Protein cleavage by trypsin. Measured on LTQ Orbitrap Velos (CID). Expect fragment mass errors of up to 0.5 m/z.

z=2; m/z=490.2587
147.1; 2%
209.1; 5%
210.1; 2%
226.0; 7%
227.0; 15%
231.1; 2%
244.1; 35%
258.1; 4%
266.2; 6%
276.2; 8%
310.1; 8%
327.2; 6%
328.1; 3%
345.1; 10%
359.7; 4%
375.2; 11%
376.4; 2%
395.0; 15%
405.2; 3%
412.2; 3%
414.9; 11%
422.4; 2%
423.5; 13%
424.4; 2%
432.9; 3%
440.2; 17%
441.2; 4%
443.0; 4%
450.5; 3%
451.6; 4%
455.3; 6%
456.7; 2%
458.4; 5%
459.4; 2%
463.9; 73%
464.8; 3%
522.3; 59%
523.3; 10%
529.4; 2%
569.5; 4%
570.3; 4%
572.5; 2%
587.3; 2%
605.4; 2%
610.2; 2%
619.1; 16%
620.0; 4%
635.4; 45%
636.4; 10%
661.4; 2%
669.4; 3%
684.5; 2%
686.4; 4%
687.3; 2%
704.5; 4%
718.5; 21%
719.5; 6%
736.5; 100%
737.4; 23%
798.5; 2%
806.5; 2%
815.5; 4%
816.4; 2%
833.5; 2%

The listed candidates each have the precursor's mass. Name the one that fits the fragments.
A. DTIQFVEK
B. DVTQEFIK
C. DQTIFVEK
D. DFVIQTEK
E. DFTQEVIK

DQTIFVEK, listed as C.

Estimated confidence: 99%
Peak annotations: 147.1 -> y1, 226.0 -> b2-H2O, 227.0 -> b2-NH3, 244.1 -> b2, 258.1 -> y2-H2O, 276.2 -> y2, 327.2 -> b3-H2O, 345.1 -> b3, 375.2 -> y3, 376.4 -> y3+i, 432.9 -> y7²⁺, 440.2 -> b4-H2O, 458.4 -> b4, 522.3 -> y4, 523.3 -> y4+i, 587.3 -> b5-H2O, 635.4 -> y5, 636.4 -> y5+i, 686.4 -> b6-H2O, 704.5 -> b6, 718.5 -> y6-H2O, 736.5 -> y6, 737.4 -> y6+i, 815.5 -> b7-H2O, 833.5 -> b7